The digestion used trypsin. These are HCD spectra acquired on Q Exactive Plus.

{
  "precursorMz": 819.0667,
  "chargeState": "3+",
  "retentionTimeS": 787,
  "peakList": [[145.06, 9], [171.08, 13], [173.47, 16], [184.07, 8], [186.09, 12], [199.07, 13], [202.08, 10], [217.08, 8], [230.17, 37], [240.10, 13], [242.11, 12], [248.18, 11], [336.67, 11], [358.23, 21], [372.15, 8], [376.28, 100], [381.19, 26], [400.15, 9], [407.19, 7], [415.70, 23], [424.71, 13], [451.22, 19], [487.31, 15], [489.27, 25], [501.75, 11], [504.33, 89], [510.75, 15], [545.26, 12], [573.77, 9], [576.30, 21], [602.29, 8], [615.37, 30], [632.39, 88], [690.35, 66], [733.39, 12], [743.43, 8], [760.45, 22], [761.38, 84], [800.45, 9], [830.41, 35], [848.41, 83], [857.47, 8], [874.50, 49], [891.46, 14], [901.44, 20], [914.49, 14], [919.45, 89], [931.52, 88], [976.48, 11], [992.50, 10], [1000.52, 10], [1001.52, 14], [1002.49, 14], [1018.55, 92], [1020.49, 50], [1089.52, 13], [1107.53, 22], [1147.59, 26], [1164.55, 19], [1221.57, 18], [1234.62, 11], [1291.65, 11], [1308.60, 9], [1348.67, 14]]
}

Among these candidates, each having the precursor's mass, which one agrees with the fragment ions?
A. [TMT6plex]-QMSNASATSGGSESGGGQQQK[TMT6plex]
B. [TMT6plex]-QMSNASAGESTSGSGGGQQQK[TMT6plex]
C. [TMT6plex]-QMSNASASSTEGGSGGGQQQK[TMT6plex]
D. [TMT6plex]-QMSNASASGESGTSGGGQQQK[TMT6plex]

The answer is A.

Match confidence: 0.99
Peak assignments: [(376.28, "y(1)"), (504.33, "y(2)"), (632.39, "y(3)"), (760.45, "y(4)"), (874.50, "y(6)"), (931.52, "y(7)"), (1018.55, "y(8)"), (1147.59, "y(9)"), (1234.62, "y(10)"), (1291.65, "y(11)"), (1348.67, "y(12)"), (358.23, "b(1)"), (489.27, "b(2)"), (576.30, "b(3)"), (690.35, "b(4)"), (761.38, "b(5)"), (848.41, "b(6)"), (919.45, "b(7)"), (1020.49, "b(8)"), (1107.53, "b(9)"), (1164.55, "b(10)"), (1221.57, "b(11)"), (1308.60, "b(12)"), (487.31, "y(2)-NH3"), (615.37, "y(3)-NH3"), (743.43, "y(4)-NH3"), (800.45, "y(5)-NH3"), (857.47, "y(6)-NH3"), (914.49, "y(7)-NH3"), (1001.52, "y(8)-NH3"), (830.41, "b(6)-H2O"), (901.44, "b(7)-H2O"), (1002.49, "b(8)-H2O"), (1089.52, "b(9)-H2O"), (733.39, "a(5)"), (891.46, "a(7)"), (992.50, "a(8)"), (145.06, "SG internal"), (184.07, "SN-H2O internal"), (186.09, "NA internal"), (199.07, "SE-H2O internal"), (202.08, "SN internal"), (217.08, "SE internal"), (230.17, "whole tag")]